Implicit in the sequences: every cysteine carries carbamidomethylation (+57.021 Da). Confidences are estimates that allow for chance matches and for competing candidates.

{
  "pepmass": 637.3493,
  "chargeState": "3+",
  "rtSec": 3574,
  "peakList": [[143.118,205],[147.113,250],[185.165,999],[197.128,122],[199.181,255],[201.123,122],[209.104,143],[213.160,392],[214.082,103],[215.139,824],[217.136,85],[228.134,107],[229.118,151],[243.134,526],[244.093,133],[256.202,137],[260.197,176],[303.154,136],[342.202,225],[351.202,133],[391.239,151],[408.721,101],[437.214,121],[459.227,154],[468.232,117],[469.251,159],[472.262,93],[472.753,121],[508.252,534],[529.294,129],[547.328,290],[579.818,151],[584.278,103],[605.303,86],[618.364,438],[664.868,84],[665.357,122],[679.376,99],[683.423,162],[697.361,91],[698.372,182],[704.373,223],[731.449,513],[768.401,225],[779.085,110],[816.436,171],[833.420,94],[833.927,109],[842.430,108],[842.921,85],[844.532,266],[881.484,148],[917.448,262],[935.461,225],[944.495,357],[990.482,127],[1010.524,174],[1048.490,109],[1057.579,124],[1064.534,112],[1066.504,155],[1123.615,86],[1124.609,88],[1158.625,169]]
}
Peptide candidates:
1. AHVEAPVSGSMILAGVMLK (99%)
PTMs: none | Elemental formula: C84H144N22O24S2 | Theoretical neutral mass: 1909.0165 Da | Precursor error: +5.0 ppm | Explained intensity: 35% | Cleavages seen: 13 of 18 | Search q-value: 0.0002 | Precursor neutral mass: 1909.026 Da
Assignments: 147.113 y1; 260.197 y2; 391.239 y3; 547.328 y5; 618.364 y6; 731.449 y7; 844.532 y8; 209.104 b2; 437.214 b4; 508.252 b5; 605.303 b6; 303.154 b6^2; 704.373 b7; 935.461 b10; 468.232 b10^2; 1066.504 b11; 917.448 b10-H2O; 459.227 b10-H2O^2; 1048.490 b11-H2O; 228.134 AGV internal
Likely co-fragmented peptide: LVEIVGSHDLGVGITLGAHQSIGFK (4+), giving 213.160 b2; 342.202 b3; 351.202 y3; 679.376 y6; 816.436 y7; 944.495 y9; 1057.579 y10; 1158.625 y11

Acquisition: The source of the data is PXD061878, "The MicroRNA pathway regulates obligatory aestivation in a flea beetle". In terms of species, the sample is from Psylliodes chrysocephalus. Sample details: material: whole body, adult females (pool of 4). Proteolysis was carried out with trypsin. Instrument and fragmentation method: Q Exactive, HCD.